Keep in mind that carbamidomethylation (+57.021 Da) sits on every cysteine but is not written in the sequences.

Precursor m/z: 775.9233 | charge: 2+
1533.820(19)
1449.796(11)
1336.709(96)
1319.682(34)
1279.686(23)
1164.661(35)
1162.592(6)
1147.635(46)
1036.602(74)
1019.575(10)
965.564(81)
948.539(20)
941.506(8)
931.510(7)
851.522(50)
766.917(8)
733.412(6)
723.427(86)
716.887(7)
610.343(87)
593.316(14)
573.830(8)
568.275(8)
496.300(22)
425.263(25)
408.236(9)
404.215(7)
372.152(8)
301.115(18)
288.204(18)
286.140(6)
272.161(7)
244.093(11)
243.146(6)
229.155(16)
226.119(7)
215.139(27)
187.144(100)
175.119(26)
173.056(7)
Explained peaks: 175.119 is y(1)+ +R | 288.204 is y(2)+ +L | 425.263 is y(3)+ +H | 496.300 is y(4)+ +A | 610.343 is y(5)+ +N | 723.427 is y(6)+ +I | 851.522 is y(7)+ +K | 965.564 is y(8)+ +N | 1036.602 is y(9)+ +A | 1164.661 is y(10)+ +Q | 1279.686 is y(11)+ +D | 1336.709 is y(12)+ +G | 1449.796 is y(13)+ +L | 215.139 is b(2)+ +TL | 272.161 is b(3)+ +G | 941.506 is b(9)+ | 408.236 is y(3)-NH3+ | 593.316 is y(5)-NH3+ | 948.539 is y(8)-NH3+ | 1019.575 is y(9)-NH3+ | 1147.635 is y(10)-NH3+ | 1319.682 is y(12)-NH3+ | 716.887 is y(13)-NH3++ | 568.275 is b(6)-H2O+ | 187.144 is a(2)+ | 766.917 is precursor-H2O++ | 173.056 is int. GD | 243.146 is int. NK | 244.093 is int. DQ | 286.140 is int. LGD | 301.115 is int. GDQ | 372.152 is int. GDQA
Best hit: TLGDQANKINAHLR (high, 99%)
Modified residues: none
Monoisotopic mass: 1549.8325 Da
Matched intensity: 93%
Cleavages seen: 13 of 13
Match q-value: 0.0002
From protein: Histone H1.4 (hil-4, O17536)
Species: Caenorhabditis elegans
Peptide ends: one end was not made by the enzyme
Residues the ladder does not order: none

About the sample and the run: In terms of species, the sample is from Caenorhabditis elegans. Sample details: strain: syp-4::ha(ie29); gfp::cosa-1(meIs8); genotype: HA-tagged SYP-4, GFP-tagged COSA-1; material: meiotic nuclei from germline; time: young adult (48 hours after L1); medium: peptone-enriched nematode growth medium with E. coli OP50; treatment: bait: anti-HA antibody (SYP-4::HA); extract: anti-HA immunoprecipitation, in-gel digestion. Proteolysis was carried out with chymotrypsin.